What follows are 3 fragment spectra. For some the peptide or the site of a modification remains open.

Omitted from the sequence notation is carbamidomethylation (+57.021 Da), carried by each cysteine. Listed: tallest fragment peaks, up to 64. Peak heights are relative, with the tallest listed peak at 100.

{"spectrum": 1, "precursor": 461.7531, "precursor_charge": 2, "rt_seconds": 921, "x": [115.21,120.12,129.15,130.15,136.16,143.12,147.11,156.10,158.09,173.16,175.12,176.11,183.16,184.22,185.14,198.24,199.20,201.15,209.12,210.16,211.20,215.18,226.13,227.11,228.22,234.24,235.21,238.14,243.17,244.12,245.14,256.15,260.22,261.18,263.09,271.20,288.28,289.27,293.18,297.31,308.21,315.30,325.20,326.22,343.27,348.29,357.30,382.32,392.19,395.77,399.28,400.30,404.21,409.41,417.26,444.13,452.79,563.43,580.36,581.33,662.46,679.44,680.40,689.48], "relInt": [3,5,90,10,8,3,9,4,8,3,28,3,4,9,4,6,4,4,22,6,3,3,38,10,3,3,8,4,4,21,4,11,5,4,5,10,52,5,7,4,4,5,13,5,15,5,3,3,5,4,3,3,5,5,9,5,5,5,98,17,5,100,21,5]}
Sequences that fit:
- DKVYEIR, probability 80%
- DKVYELR, probability 20%
Labelled peaks (first sequence): 679.44 y5, 580.36 y4, 288.28 y2, 226.13 b2-18, 175.12 y1, 244.12 b2, 680.40 y5 13C, 581.33 y4 13C, 343.27 b3, 325.20 b3-18, 271.20 y2-17, 417.26 y3, 136.16 immonium Y, 158.09 y1-17, 315.30 a3, 399.28 y3-18

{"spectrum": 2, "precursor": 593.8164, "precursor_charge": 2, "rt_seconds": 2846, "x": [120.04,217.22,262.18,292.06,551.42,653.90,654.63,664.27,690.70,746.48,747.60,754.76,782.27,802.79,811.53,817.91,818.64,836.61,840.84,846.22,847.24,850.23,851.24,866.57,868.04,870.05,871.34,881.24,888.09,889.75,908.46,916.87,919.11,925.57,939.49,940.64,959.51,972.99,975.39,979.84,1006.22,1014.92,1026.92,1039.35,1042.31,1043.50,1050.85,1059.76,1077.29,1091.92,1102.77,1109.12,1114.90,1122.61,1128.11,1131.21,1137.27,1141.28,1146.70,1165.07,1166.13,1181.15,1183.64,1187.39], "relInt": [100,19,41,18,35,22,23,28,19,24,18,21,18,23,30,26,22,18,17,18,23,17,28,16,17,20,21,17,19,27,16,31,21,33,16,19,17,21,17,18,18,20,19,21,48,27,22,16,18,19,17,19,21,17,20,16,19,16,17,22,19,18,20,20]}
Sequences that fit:
- FNNFLSGFLK, probability 99%
Formula: C58H83N13O14
Calculated monoisotopic mass: 1185.6182 Da
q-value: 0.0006
Order not fixed by the main ion series: F1-N2, F4-L5, S6-K10
Labelled peaks: 262.18 b2, 551.42 y5, 925.57 y8, 811.53 y7

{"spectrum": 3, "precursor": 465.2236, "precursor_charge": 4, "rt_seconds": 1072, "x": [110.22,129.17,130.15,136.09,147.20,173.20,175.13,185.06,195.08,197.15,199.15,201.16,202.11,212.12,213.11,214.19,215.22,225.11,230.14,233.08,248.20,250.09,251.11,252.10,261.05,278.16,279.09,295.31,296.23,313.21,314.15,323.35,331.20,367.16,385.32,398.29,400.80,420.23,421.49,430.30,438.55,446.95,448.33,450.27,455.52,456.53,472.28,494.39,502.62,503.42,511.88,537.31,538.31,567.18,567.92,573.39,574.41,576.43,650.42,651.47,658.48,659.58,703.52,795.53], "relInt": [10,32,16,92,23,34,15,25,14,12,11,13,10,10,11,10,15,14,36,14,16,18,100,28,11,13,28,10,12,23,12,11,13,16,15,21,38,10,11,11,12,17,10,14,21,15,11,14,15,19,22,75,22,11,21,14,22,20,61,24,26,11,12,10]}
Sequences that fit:
- DNTVNYELNHSVSHTK, probability 99%
Formula: C78H120N24O29
Calculated monoisotopic mass: 1856.8653 Da
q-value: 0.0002
Order not fixed by the main ion series: D1-N2, N5-Y6, S11-V12
Labelled peaks: 136.09 immonium Y, 230.14 b2, 129.17 y1-18, 658.48 y6, 147.20 y1, 313.21 b3-18, 511.88 y9(2+), 455.52 y8(2+), 576.43 y10(2+), 248.20 y2, 385.32 y3, 331.20 b3, 659.58 y6 13C, 213.11 b2-17, 430.30 b4, 472.28 y4, 110.22 immonium H, 212.12 b2-18, 795.53 y7

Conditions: Biological source: Buchnera aphidicola str. APS (Acyrthosiphon pisum). Buchnera cells isolated from pea aphids, lysed (lysozyme, EDTA, Triton, DNase), pH 10, 5000g spins, 30,000g pellet in TET buffer; SDS-PAGE bands excised; C18 nanoLC-MS/MS on Orbitrap Fusion, HCD; SEQUEST/Proteome Discoverer. Proteolysis: trypsin. Source instrument: Orbitrap Fusion. Fragment tolerance: 0.5 m/z.